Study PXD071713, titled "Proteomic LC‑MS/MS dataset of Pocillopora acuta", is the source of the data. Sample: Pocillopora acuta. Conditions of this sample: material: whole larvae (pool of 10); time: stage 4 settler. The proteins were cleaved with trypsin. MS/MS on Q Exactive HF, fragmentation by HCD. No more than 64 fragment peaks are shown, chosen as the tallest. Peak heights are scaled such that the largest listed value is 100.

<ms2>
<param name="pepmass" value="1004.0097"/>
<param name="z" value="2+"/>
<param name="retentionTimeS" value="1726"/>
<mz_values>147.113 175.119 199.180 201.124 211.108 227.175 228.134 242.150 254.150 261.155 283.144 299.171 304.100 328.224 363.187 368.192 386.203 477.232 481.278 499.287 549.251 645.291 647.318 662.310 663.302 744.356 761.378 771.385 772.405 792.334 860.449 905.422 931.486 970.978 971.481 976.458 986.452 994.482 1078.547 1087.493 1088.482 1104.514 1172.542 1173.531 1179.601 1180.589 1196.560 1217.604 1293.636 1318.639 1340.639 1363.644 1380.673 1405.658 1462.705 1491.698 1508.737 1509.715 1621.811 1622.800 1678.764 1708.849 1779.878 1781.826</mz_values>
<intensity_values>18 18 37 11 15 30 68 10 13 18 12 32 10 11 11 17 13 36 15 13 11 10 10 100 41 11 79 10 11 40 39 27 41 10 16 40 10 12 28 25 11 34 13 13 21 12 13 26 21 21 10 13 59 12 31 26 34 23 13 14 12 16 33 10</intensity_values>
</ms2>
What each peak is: y1 at 147.113, y2 at 261.155, y4 at 477.232, y6 at 662.310, y7 at 761.378, y8 at 860.449, y9 at 931.486, y10 at 1078.547, y11 at 1179.601, y12 at 1293.636, y12²⁺ at 647.318, y13 at 1380.673, y14 at 1508.737, y15 at 1621.811, y16 at 1708.849, y17 at 1779.878, b2 at 228.134, b3 at 299.171, b4 at 386.203, b5 at 499.287, y6-NH3 at 645.291, y7-NH3 at 744.356, y13-NH3 at 1363.644, y14-NH3 at 1491.698, b2-NH3 at 211.108, b4-H2O at 368.192, b5-H2O at 481.278, internal-SL at 201.124, internal-LQ at 242.150, y15+i at 1622.800
Hits:
- VQASLQSNTFAVVGQSENK - confident
Modifications: none | Elemental formula: C85H139N25O31 | Precursor error: -1.0 ppm | Matched intensity: 57% | Protein: Transcription factor BTF3 (pdam_00015091, A0A3M6UMN4) | Residues: 86-104 | Neutral mass: 2006.005 Da | Order not shown by the fragments: V1-Q2, G14-Q15, S16-E17